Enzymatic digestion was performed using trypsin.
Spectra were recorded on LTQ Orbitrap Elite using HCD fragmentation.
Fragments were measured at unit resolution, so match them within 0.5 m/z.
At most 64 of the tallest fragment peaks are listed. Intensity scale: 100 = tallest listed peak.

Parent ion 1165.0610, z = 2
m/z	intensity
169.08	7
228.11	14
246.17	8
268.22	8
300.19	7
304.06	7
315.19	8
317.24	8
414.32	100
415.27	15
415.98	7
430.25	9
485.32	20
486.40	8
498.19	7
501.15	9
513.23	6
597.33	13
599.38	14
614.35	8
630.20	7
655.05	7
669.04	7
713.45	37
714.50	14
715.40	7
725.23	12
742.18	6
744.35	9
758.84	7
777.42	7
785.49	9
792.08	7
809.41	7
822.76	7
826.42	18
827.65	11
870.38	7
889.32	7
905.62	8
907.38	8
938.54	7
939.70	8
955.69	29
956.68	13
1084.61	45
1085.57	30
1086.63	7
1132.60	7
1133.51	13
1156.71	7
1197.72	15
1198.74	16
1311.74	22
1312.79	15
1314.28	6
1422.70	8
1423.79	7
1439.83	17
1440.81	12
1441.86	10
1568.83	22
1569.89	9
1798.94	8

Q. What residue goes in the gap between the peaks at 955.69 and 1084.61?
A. The gap amounts to 128.92; the matching residue is glutamate (E) at residue mass 129.04.

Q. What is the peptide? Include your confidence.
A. INSDTTEEQNIEEINNAPAVK
How sure: 99%

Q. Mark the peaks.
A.
- 228.11: b2
- 246.17: y2
- 300.19: y3-NH3
- 315.19: b3
- 317.24: y3
- 414.32: y4
- 415.27: y4 M+1
- 430.25: b4
- 485.32: y5
- 486.40: y5 M+1
- 513.23: b5-H2O
- 599.38: y6
- 614.35: b6-H2O
- 713.45: y7
- 714.50: y7 M+1
- 744.35: b7-NH3
- 809.41: y8-NH3
- 826.42: y8
- 938.54: y9-NH3
- 955.69: y9
- 956.68: y9 M+1
- 1084.61: y10
- 1085.57: y10 M+1
- 1132.60: b10
- 1197.72: y11
- 1311.74: y12
- 1312.79: y12 M+1
- 1422.70: y13-NH3
- 1423.79: y13-NH3 M+1
- 1439.83: y13
- 1440.81: y13 M+1
- 1568.83: y14
- 1569.89: y14 M+1
- 1798.94: y16

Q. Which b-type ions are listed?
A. b2, b3, b4 and b10.

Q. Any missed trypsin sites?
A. Missed cleavages: none.

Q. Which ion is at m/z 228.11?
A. At m/z 228.11: b2, corresponding to the first 2 residues (IN), charge 1+.

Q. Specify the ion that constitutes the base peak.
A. The peak at m/z 414.32 is the ion y4, which here means the last 4 residues (PAVK), charge 1+.